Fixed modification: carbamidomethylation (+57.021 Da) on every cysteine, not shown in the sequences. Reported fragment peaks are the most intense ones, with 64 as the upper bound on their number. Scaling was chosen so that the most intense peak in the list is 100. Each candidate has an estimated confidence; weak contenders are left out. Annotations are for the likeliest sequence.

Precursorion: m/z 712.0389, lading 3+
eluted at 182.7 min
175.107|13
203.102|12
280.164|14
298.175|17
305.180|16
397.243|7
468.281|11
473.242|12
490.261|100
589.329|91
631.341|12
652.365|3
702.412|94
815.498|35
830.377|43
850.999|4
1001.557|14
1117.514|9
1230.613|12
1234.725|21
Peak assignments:
m/z 305.180: y3 +SAK
m/z 490.261: y5 +GQ
m/z 589.329: y6 +V
m/z 702.412: y7 +L
m/z 815.498: y8 +I
m/z 1001.557: y10 +GE
m/z 1230.613: y12 +ND
m/z 203.102: b2 +TT
m/z 652.365: b7-H2O
m/z 175.107: a2
m/z 280.164: internal-PSI-H2O
m/z 298.175: internal-PSI
m/z 397.243: internal-PSIV
m/z 468.281: internal-PSIVA
m/z 631.341: internal-PSIVAY
Candidates:
  TTPSIVAYANDGEILVGQSAK, probability 0.90
Formula: C93H152N24O33
Source protein: Chaperone protein DnaK (dnaK, Q88DU2)
Location: 35-55
Organism: Pseudomonas putida
Observed mass: 2133.095 Da
Order not shown by the fragments: P3-A9, N10-D11, G12-E13, G17-Q18, S19-K21

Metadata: The sample derives from Pseudomonas putida KT2440. Sample conditions: strain: PaW85 (KT2440 isogenic); material: whole cells; genotype: truA deletion; medium: M9 glucose + casamino acids; time: mid-log phase. Proteins were cut into peptides with trypsin. Instrument = LTQ Orbitrap XL.